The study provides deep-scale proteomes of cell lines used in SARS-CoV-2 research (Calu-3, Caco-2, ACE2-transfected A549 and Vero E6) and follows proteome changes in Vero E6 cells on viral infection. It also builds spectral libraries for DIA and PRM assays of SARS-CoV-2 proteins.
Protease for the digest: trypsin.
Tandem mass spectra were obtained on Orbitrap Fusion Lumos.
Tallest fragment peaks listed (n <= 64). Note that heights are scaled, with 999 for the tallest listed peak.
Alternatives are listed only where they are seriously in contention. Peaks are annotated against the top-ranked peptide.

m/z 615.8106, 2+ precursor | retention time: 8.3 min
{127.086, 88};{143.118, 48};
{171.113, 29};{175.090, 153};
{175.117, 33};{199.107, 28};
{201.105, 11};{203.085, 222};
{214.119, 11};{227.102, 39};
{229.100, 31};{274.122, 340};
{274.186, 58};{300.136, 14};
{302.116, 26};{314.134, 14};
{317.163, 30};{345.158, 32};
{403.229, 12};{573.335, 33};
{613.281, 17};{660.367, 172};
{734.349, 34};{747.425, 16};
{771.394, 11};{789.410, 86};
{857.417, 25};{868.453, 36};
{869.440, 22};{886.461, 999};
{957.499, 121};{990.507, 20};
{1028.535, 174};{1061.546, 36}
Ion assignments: 143.118 GL-CO internal, 171.113 GL internal, 175.090 a2, 175.117 y1, 199.107 PE-CO internal, 203.085 b2, 227.102 PE internal, 274.122 b3, 274.186 y2, 314.134 PES internal, 317.163 a4, 345.158 b4, 403.229 y3, 573.335 y5, 613.281 PESGLE internal, 660.367 y6, 771.394 y7-H2O, 789.410 y7, 868.453 y8-H2O, 869.440 y8-NH3, 886.461 y8, 957.499 y9, 1028.535 y10
Sequence: AMAAPESGLEVR
Confidence: 99%
Error: -0.6 ppm
Explained intensity: 90%
Bond coverage: 9 of 11
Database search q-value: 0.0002
Observed mass: 1229.607 Da
Stretches of unproven order: A1-M2, G8-L9